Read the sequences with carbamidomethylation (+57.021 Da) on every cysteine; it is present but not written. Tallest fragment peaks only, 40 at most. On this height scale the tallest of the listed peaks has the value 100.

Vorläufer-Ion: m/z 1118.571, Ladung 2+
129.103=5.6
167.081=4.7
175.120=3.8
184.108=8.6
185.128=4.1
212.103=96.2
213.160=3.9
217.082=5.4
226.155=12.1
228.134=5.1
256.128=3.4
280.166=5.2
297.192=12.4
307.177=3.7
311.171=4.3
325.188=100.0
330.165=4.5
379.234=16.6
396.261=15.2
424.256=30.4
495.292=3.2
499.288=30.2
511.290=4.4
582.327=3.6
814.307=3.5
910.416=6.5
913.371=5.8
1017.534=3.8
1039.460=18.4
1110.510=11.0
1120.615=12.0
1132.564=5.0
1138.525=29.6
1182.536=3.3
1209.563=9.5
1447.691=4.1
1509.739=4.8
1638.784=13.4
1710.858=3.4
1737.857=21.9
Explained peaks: [(185.128, "b2+"), (499.288, "y5+"), (511.290, "b6-H2O+"), (582.327, "b7-H2O+"), (1509.739, "b15+"), (1638.784, "b16+"), (1737.857, "b17+")]
Peptide: LASSVAAPKPLDEDDEVPNLVG
Estimated probability: 0.60

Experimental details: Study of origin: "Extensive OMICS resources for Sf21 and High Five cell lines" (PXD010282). The study covers Spodoptera frugiperda and Trichoplusia ni. Experimental condition: strain: Sf21; material: cells; extract: tryptic peptides, high pH reversed-phase prefractionated; method: MaxQuant Andromeda peak list, HCD FTMS. Protease for the digest: trypsin. Multiply charged fragments may be listed at their singly charged m/z, since the data were charge-deconvoluted.